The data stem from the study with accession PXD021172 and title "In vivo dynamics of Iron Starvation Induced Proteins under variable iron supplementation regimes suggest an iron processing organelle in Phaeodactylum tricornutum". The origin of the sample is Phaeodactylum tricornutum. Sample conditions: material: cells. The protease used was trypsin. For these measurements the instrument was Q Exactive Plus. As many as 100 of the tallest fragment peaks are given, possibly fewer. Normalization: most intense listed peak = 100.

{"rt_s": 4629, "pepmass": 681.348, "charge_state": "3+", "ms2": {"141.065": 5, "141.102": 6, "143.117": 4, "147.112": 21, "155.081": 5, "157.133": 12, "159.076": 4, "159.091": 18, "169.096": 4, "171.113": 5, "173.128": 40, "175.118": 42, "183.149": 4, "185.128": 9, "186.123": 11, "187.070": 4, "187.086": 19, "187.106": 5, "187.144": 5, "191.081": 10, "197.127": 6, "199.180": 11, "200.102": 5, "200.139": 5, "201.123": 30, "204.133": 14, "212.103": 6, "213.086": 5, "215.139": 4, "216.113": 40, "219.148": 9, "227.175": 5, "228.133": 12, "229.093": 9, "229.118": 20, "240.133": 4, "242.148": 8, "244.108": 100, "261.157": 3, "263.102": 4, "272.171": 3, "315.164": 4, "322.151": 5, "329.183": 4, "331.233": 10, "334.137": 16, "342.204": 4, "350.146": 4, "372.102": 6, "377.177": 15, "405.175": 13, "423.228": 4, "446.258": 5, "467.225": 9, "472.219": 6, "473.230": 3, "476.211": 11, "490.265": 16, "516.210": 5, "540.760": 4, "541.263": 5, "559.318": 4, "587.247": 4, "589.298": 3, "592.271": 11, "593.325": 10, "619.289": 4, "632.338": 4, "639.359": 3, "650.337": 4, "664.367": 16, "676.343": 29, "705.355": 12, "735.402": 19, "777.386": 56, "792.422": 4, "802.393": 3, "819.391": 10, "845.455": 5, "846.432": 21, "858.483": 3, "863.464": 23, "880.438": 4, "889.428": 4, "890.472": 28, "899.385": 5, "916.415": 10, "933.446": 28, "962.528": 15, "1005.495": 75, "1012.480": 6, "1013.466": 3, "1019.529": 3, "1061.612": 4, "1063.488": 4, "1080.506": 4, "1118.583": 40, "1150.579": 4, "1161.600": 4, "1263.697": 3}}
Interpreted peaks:
y_1+ +K: 147.11
y_3+ +AI: 331.23
y_4+ +D: 446.26
y_5+ +F: 593.33
y_6+ +A: 664.37
y_7+ +A: 735.40
y_8+ +Q: 863.46
y_9+ +V: 962.53
b_1+ +[Carbamidomethyl]-K: 186.12
b_2+ +E: 315.16
b_4+ +NY: 592.27
b_5+ +L: 705.36
b_6+ +N: 819.39
b_7+ +N: 933.45
b_7++: 467.23
b_8+ +F: 1080.51
b_8++: 540.76
y_8-H2O+: 845.46
y_8-NH3+: 846.43
y_8-H2O++: 423.23
b_7-NH3+: 916.42
b_8-NH3+: 1063.49
int AFD: 334.14
int AAFD: 405.18
b_8++ iso1: 541.26
Peptide call: [Carbamidomethyl]-KENYLNNFVQAAFDAIK [65%] / K[Carbamidomethyl]ENYLNNFVQAAFDAIK [20%]
The doubt is over which residue is modified.
Protein match: UDP-Glucose-Pyrophosphorylase/Phosphoglucomutase (UGP/PGM, B7GE51)